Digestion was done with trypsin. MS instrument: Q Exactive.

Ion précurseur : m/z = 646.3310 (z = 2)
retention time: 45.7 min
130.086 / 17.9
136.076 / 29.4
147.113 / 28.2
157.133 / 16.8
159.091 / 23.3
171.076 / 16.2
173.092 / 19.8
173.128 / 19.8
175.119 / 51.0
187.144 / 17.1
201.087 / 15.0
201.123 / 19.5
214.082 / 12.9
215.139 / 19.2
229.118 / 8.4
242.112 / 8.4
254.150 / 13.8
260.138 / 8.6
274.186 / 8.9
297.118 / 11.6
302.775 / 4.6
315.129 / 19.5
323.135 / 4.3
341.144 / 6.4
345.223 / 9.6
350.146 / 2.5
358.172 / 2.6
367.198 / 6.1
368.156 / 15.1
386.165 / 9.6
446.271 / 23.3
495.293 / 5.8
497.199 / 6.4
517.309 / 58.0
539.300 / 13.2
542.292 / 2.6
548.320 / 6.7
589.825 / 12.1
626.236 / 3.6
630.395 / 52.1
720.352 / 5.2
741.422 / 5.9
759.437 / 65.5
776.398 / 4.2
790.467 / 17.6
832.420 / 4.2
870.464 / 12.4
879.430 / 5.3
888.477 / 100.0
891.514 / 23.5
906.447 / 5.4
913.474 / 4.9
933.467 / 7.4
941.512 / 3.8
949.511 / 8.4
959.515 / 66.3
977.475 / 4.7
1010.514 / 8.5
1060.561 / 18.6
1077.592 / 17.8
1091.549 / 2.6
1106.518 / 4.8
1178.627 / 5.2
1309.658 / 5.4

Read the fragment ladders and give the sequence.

The precursor at m/z 646.3310, charge 2+, has a neutral mass of 1290.647 Da.

For the y series, read from the C-terminus and start from water plus a proton (19.018):
y1 175.119: +156.101 = R
y2 274.186: +99.067 = V
y3 345.223: +71.037 = A
y4 446.271: +101.048 = T
y5 517.309: +71.038 = A
y6 630.395: +113.086 = L/I
y7 759.437: +129.042 = E
y8 888.477: +129.040 = E
y9 959.515: +71.038 = A
y10 1060.561: +101.046 = T
Difference between MH+ and the last y ion: 231.09 = a gap, perhaps C + K

Result: (231.09 Da)TAEELATAVR, incomplete where a mass is shown. L is written for L/I.

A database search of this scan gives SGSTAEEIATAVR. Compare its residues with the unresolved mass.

SGS accounts for the 231.09 gap (calc. 231.086).
Total: 1290.642 Da calculated, 1290.647 Da from the precursor.

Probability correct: 99%
Peak identities:
- 173.092: int(TA)
- 175.119: y1
- 201.087: int(AE)
- 214.082: b3-H2O
- 274.186: y2
- 315.129: b4-H2O
- 345.223: y3
- 386.165: b5-H2O
- 446.271: y4
- 517.309: y5
- 630.395: y6
- 741.422: y7-H2O
- 759.437: y7
- 870.464: y8-H2O
- 888.477: y8
- 941.512: y9-H2O
- 959.515: y9
- 1060.561: y10